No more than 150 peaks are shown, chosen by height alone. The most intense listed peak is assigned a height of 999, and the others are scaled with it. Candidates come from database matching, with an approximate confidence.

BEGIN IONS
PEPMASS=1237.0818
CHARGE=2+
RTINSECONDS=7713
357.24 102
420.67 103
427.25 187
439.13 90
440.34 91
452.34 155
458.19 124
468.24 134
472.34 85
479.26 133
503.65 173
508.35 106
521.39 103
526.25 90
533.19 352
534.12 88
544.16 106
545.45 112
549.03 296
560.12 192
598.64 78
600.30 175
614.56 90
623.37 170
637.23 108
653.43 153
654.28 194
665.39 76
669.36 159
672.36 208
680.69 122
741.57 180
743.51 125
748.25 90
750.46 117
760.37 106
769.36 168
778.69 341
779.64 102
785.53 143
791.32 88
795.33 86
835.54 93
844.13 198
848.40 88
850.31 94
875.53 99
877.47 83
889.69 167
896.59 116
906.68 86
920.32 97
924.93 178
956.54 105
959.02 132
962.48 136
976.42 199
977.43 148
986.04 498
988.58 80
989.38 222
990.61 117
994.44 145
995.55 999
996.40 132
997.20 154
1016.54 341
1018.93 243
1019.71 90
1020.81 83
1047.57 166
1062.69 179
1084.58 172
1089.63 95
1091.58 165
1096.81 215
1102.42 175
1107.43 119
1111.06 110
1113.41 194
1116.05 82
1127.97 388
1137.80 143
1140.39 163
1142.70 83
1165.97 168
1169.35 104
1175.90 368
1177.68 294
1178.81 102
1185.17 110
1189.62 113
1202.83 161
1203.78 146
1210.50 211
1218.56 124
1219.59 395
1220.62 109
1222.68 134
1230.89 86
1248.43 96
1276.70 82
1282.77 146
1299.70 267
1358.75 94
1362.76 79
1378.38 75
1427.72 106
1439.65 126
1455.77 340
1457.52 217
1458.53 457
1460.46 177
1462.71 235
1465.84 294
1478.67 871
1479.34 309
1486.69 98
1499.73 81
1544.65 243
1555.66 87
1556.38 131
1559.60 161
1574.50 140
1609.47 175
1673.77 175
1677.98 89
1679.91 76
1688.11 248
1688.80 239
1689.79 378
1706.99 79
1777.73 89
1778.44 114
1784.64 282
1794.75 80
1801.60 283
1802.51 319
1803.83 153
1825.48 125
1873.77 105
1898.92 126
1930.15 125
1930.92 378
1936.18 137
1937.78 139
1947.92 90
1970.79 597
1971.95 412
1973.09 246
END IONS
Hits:
#1 SIGNMPPANQDHDTPLLQQYFS - 90%
Formula: C108H161N29O36S | Calculated monoisotopic mass: 2472.1380 Da | Explained intensity: 19% | Protein match: Adenylate cyclase (cyaA, Q8XAP1) | Protein positions: 827-848 | Protein's organism: Escherichia coli | Stretches of unproven order: S1-M5, P7-T14, P15-L16, Q19-S22
Ion assignments: 544.16 (y4) | 672.36 (y5) | 785.53 (y6) | 995.55 (y8) | 1873.77 (y16) | 1970.79 (y17) | 986.04 (y17(2+)) | 600.30 (b6) | 1478.67 (b14) | 1688.80 (b16) | 654.28 (y5-18) | 750.46 (b8-18) | 1107.43 (b11-18) | 669.36 (a7) | 996.40 (y8 13C) | 1971.95 (y17 13C)

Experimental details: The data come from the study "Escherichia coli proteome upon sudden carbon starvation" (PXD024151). The sample comes from Escherichia coli. Cleavage enzyme: trypsin. Run on LTQ Orbitrap Elite, fragmented with CID. Fragment m/z values are accurate only to about 0.5.